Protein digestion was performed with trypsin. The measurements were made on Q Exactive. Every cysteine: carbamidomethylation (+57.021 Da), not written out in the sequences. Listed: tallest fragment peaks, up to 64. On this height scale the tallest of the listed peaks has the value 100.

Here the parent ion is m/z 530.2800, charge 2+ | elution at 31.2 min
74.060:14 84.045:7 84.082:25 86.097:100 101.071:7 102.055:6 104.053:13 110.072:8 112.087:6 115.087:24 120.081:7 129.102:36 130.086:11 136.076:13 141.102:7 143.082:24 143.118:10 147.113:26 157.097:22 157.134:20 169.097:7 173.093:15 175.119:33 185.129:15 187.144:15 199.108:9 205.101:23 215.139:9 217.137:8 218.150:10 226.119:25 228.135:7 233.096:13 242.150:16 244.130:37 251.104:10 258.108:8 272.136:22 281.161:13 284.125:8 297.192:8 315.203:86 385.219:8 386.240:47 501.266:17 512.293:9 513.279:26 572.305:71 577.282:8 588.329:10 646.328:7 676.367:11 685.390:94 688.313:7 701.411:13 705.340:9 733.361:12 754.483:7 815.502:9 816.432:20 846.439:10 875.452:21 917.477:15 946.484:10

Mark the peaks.
74.060 → T immonium
84.082 → K-NH3 immonium
86.097 → L/I immonium
104.053 → M immonium
115.087 → a2
129.102 → y1-H2O
130.086 → y1-NH3
141.102 → int(AP-CO)
143.082 → b2
147.113 → y1
157.134 → int(LA-CO)
169.097 → int(AP)
173.093 → int(AT)
185.129 → int(LA)
205.101 → int(TM-CO)
218.150 → y2
226.119 → b3-H2O
233.096 → int(TM)
244.130 → b3
258.108 → int(ADA)
284.125 → int(DAP)
297.192 → y3-H2O
315.203 → y3
386.240 → y4
501.266 → y5
572.305 → y6
685.390 → y7
816.432 → y8
917.477 → y9

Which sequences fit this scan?
AATMLADAPAK
Match confidence: almost certain
Other contenders: nothing close

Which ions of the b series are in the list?
b2 and b3.

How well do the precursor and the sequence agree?
The error is +2.3 ppm, given a calculated m/z of 530.2788.

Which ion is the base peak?
m/z 86.097 corresponds to L/I immonium, i.e. the immonium ion of leucine or isoleucine.

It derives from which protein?
inorganic diphosphatase (TPHV1_510063, A0A0B7H255, Treponema phagedenis), residues 285 to 295; number of other genes with the same peptide: 1.